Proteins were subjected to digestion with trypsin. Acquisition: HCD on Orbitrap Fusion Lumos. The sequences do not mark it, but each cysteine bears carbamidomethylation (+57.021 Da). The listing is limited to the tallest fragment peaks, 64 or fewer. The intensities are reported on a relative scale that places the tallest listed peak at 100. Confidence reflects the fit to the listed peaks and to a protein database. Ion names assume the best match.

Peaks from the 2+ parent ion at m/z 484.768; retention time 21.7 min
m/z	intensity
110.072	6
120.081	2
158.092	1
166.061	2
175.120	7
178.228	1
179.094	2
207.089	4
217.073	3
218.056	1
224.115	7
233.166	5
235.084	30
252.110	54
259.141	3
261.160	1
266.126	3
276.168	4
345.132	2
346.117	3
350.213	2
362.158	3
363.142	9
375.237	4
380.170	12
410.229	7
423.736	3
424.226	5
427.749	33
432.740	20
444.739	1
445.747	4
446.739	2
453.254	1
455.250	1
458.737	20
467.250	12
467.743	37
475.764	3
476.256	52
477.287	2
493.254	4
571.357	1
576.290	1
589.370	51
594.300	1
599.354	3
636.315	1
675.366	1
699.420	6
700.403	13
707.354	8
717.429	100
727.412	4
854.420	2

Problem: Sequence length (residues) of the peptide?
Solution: 8 residues.

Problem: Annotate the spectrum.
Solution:
| m/z | ion |
|---|---|
| 175.120 | y1 +R |
| 276.168 | y2 +T |
| 375.237 | y3 +V |
| 589.370 | y5 +LT |
| 717.429 | y6 +Q |
| 427.749 | y7++ +H |
| 252.110 | b2 +NH |
| 380.170 | b3 +Q |
| 493.254 | b4 +L |
| 594.300 | b5 +T |
| 158.092 | y1-NH3 |
| 259.141 | y2-NH3 |
| 571.357 | y5-H2O |
| 699.420 | y6-H2O |
| 700.403 | y6-NH3 |
| 350.213 | y6-H2O++ |
| 235.084 | b2-NH3 |
| 362.158 | b3-H2O |
| 363.142 | b3-NH3 |
| 576.290 | b5-H2O |
| 675.366 | b6-H2O |
| 224.115 | a2 |
| 475.764 | precursor-H2O++ |
| 476.256 | precursor-NH3++ |
| 266.126 | int. HQ |
| 110.072 | imm(H) |

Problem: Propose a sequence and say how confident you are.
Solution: NHQLTVTR - 0.99

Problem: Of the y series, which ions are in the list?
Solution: y1, y2, y3, y5, y6 and y7.